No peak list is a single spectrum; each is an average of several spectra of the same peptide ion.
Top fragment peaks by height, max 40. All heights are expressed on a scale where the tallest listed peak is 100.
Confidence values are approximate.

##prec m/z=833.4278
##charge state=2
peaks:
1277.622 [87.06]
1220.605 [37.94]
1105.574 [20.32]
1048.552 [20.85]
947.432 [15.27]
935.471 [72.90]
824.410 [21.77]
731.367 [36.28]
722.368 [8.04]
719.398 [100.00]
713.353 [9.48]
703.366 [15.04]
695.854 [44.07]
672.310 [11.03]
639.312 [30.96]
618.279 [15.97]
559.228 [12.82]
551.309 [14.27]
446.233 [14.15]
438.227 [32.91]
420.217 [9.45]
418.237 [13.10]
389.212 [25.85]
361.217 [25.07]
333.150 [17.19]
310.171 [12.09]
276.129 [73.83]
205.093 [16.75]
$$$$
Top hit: GFAIGN[+0.9840]GLTDPAIQYK [0.99]
Modified residues: deamidation on N6
Monoisotopic mass: 1664.8410 Da
Bonds covered: 11 of 15
Order not fixed by the main ion series: G1-F2, T9-D10, P11-A12, Y15-K16
Peak assignments:
ion	m/z
b2	205.093
b3	276.129
y2	310.171
a4	361.217
b4	389.212
a5	418.237
y3-H2O	420.217
y3	438.227
b5	446.233
y4	551.309
b7	618.279
y12^2	639.312
y13^2	695.854
a8	703.366
b8-H2O	713.353
y6	719.398
y14-H2O^2	722.368
b8	731.367
precursor-H2O^2	824.410
y8	935.471
b10	947.432
y9	1048.552
y10	1105.574
y11	1220.605
y12	1277.622

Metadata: Sample species: Zea mays. Fragmentation mode: CID.